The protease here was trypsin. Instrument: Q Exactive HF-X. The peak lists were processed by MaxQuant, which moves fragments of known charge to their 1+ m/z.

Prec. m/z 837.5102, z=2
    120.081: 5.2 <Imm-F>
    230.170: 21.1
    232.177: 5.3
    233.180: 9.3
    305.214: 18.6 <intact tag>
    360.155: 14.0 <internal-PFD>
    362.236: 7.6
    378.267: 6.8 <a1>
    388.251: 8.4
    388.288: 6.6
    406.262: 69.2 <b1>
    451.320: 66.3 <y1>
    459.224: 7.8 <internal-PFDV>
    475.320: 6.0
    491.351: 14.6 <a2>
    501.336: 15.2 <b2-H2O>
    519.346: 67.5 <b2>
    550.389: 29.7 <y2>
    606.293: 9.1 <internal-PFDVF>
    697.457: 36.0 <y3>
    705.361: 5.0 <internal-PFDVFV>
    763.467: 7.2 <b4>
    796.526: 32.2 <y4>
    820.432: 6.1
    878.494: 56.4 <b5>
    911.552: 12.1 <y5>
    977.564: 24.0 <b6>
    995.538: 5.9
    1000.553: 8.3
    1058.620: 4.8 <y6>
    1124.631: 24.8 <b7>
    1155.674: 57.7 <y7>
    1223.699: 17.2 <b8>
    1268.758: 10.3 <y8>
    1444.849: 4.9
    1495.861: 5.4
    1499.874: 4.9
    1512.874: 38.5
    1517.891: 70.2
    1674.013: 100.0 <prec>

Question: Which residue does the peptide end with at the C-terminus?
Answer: The residue is lysine (K).

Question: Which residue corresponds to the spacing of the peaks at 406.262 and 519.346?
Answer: The spacing comes out at 113.084. That corresponds to leucine or isoleucine (L/I), residue mass 113.084.

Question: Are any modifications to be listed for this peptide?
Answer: Yes, as follows: a TMTpro tag on the N-terminus and a TMTpro tag on K9.

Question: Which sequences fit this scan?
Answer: (tmtpro)-TLPFDVFVK(tmtpro) (confidence 0.99)

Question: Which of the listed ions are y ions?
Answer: y1, y2, y3, y4, y5, y6, y7 and y8.

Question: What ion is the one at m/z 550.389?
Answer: Peak at m/z 550.389, assigned y2: the last 2 residues (VK), charge 1+.